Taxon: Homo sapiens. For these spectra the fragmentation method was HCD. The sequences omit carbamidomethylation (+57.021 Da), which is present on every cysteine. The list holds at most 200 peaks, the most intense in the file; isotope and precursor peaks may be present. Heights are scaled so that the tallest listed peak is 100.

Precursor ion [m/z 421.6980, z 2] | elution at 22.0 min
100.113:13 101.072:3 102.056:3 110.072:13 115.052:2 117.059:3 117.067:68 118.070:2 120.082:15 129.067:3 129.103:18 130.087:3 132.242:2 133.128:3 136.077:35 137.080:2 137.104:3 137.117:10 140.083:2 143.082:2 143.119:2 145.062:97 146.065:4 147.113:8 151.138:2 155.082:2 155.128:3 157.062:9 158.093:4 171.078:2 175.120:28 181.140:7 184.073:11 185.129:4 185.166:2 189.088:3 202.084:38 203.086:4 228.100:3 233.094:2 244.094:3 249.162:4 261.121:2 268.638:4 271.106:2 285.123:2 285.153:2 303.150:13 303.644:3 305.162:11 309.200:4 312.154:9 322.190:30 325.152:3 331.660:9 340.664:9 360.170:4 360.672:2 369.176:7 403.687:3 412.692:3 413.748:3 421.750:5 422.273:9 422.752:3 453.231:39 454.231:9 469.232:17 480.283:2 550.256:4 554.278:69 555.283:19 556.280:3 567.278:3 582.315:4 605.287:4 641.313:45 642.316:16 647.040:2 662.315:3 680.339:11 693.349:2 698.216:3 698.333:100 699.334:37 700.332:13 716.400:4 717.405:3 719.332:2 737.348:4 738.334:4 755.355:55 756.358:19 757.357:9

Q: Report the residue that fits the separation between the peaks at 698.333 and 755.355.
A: Subtraction gives 57.022, which matches the residue mass of glycine (G) (57.021).

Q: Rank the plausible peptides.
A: SGGSTMFR
Chance of being right: 0.99

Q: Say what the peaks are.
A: 115.052 internal-GG; 117.067 a2; 118.070 a2+i; 120.082 Imm-F; 145.062 b2; 146.065 b2+i; 158.093 y1-NH3; 171.078 internal-ST-H2O; 175.120 y1; 184.073 b3-H2O; 189.088 internal-ST; 202.084 b3; 203.086 b3+i; 268.638 y4-H2O(2+); 271.106 b4-H2O; 305.162 y2-NH3; 312.154 y5-H2O(2+); 322.190 y2; 340.664 y6-H2O(2+); 369.176 y7-H2O(2+); 412.692 precursor-H2O(2+); 453.231 y3; 454.231 y3+i; 554.278 y4; 555.283 y4+i; 641.313 y5; 642.316 y5+i; 698.333 y6; 699.334 y6+i; 700.332 y6+2i; 737.348 y7-H2O; 738.334 y7-NH3; 755.355 y7; 756.358 y7+i; 757.357 y7+2i

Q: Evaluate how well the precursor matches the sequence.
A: With a calculated m/z of 421.6949, the error comes to +7.4 ppm.

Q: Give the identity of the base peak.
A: Ion y6 is the peak at m/z 698.333: the last 6 residues (GSTMFR), charge 1+.